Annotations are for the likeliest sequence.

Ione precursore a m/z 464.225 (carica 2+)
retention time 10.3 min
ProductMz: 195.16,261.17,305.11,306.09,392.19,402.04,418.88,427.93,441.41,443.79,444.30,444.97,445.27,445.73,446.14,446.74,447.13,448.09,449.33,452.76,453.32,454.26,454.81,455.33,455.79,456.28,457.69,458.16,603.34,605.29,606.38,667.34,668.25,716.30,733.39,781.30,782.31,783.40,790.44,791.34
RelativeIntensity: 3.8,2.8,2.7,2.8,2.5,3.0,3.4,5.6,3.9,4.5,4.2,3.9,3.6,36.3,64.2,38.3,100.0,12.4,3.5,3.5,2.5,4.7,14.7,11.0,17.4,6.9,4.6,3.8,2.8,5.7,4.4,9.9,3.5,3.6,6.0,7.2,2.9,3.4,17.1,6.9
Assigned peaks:
195.16 b2+
261.17 y2+
305.11 b3-H2O+
306.09 b3-NH3+
392.19 b4-H2O+
447.13 y3+
448.09 y3+ isotope
455.33 prec-H2O++
605.29 y5+
667.34 b6+
668.25 b6+ isotope
716.30 y6-NH3+
733.39 y6+
781.30 b7+
782.31 b7+ isotope
790.44 y7+
791.34 y7+ isotope
Ranking:
1. HGQSAWNK 0.99
Modifications: none | Monoisotopic mass: 926.4359 Da | Backbone bonds with an ion: 6 of 7 | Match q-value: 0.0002 | Neutral mass: 926.435 Da | Residues whose order the peaks leave open: S4-A5

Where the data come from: Species in the dataset: Bifidobacterium longum subsp. infantis and Bifidobacterium longum subsp. infantis ATCC 15697 = JCM 1222 = DSM 20088. The sample: strain: ATCC 15697 (UMA 272); material: cells; medium: modified MRS with L-cysteine 0.03% only; time: mid-exponential phase. Digestion protease: trypsin. Data were collected on Orbitrap Fusion. Fragment masses are of low resolution, good to about 0.5 m/z.